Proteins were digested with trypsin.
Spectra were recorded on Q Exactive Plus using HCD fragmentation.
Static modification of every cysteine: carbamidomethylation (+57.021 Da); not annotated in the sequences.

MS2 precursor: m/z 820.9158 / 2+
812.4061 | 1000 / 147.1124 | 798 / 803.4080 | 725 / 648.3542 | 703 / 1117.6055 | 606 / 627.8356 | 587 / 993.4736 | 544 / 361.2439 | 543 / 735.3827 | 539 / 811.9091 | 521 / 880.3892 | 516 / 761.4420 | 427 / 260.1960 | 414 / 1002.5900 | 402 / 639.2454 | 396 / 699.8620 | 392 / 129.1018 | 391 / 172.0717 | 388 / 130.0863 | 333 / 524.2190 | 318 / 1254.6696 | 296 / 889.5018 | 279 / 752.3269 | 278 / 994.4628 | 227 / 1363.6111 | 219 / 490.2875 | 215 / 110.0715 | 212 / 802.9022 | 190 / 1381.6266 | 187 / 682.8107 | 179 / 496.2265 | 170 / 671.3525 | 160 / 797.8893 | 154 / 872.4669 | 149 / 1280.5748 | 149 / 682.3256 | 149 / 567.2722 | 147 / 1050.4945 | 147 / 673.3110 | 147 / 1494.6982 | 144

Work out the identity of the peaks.
812.4061	prec-17^2
147.1124	y1
648.3542	y6
1117.6055	y10
627.8356	y11^2
993.4736	b10
361.2439	y3
735.3827	y14^2
811.9091	prec-18^2
880.3892	b9
761.4420	y7
260.1960	y2
1002.5900	y9
639.2454	b7
699.8620	y13^2
129.1018	y1-18
172.0717	b2
130.0863	y1-17
524.2190	b6
1254.6696	y11
889.5018	y8
752.3269	b8
1363.6111	b14-18
490.2875	y4
110.0715	immonium H
1381.6266	b14
682.8107	b14-17^2
496.2265	a6
671.3525	y12^2
872.4669	y8-17
1280.5748	b13
567.2722	b12-18^2
1050.4945	b11

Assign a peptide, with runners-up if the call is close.
  GNAGSHDLQLGTETLK - 99%

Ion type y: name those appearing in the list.
y1, y2, y3, y4, y6, y7, y8, y9, y10, y11, y12, y13 and y14.

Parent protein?
Phosphoribulokinase/uridine kinase domain-containing protein (Mp_5g22480, A0AAF6BL48), residues 235 to 250.